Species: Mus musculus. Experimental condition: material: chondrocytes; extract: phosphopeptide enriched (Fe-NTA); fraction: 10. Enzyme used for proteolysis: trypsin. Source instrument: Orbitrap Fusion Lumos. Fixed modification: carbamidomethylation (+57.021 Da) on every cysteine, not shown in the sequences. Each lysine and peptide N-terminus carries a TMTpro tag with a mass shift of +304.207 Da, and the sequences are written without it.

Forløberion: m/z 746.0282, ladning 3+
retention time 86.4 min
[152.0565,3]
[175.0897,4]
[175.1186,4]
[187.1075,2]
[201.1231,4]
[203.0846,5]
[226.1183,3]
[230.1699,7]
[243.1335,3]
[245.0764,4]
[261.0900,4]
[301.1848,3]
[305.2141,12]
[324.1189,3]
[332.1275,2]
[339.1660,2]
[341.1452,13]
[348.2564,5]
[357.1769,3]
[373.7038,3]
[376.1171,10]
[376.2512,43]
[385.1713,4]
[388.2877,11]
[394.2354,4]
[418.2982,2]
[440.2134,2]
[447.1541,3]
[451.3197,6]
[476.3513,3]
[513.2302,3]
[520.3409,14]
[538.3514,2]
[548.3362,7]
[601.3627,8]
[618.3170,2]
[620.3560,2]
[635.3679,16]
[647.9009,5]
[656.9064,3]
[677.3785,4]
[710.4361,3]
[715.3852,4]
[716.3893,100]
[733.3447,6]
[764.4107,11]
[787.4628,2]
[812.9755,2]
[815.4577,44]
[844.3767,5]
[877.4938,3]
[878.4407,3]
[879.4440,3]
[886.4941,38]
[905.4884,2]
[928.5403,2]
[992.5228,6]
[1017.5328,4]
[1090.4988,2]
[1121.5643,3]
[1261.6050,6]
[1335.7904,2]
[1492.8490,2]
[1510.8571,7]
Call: APQDVAMEDLEDKS[Phospho] - very high, 99%
Modified residues: phosphorylation on S14
Elemental formula: C79[13C]14H153N18[15N]4O36PS
Intensity explained: 78%
Cleavages seen: 10 of 13
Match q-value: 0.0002
Source protein: Uncharacterized protein C11orf98 homolog (Q9D937)
Protein positions: 110-123
Precursor neutral mass: 2235.063 Da
Residues whose order the peaks leave open: P2-Q3, L10-E11, K13-S14
Fragment annotation:
  618.3170 y2
  733.3447 y3
  1090.4988 y6
  376.2512 b1
  601.3627 b3
  716.3893 b4
  815.4577 b5
  886.4941 b6
  1017.5328 b7
  1261.6050 b9
  520.3409 y2-H3PO4
  635.3679 y3-H3PO4
  764.4107 y4-H3PO4
  844.3767 y4-H2O
  877.4938 y5-H3PO4
  992.5228 y6-H3PO4
  1121.5643 y7-H3PO4
  348.2564 a1
  787.4628 a5
  175.0897 internal-AM-CO
  203.0846 internal-AM
  226.1183 internal-PQ
  243.1335 internal-LE
  245.0764 internal-ED
  261.0900 internal-ME
  332.1275 internal-AME
  341.1452 internal-PQD
  376.1171 internal-MED
  440.2134 internal-PQDV
  447.1541 internal-AMED
  548.3362 internal-DK
  677.3785 internal-EDK
  305.2141 tag ion